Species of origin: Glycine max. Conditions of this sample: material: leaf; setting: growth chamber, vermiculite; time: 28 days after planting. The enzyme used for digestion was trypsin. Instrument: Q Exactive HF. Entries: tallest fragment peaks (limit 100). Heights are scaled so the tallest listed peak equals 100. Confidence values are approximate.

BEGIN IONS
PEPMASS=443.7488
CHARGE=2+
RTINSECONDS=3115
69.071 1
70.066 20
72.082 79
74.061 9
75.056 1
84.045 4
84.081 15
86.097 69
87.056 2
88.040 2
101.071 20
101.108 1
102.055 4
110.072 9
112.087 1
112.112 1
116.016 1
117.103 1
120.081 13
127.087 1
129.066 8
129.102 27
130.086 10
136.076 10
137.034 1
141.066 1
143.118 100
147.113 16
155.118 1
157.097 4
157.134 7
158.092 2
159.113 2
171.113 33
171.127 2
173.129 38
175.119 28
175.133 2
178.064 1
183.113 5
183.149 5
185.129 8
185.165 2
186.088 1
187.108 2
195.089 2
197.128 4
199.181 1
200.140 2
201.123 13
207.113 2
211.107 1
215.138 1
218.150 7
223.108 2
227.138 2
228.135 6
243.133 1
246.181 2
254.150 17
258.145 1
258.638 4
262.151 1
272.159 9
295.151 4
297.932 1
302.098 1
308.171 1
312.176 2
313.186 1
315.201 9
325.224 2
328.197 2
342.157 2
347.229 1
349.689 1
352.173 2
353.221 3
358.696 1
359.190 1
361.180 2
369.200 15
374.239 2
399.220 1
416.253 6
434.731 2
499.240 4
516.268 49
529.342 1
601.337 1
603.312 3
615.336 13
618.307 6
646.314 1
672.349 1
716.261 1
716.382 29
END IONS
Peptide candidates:
  AVTVFGHR, probability 99%
Formula: C40H63N13O10 | Monoisotopic mass: 885.4821 Da | Explained intensity: 59% | Cleavages seen: 6 of 7 | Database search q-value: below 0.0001 | Observed mass: 885.483 Da
Peak assignments:
- V immonium, 72.08
- T immonium, 74.06
- H immonium, 110.07
- R-NH3 immonium, 112.09
- F immonium, 120.08
- a2, 143.12
- y1-NH3, 158.09
- b2, 171.11
- int VT-CO, 173.13
- y1, 175.12
- int VT-H2O, 183.11
- int GH, 195.09
- int VT, 201.12
- b3-H2O, 254.15
- y4++, 258.64
- b3, 272.16
- y2-NH3, 295.15
- y5++, 308.17
- y2, 312.18
- int FGH, 342.16
- y6-H2O++, 349.69
- y3-NH3, 352.17
- b4-H2O, 353.22
- y6++, 358.70
- y3, 369.20
- y7-H2O++, 399.22
- y4-NH3, 499.24
- y4, 516.27
- y5, 615.34
- y6, 716.38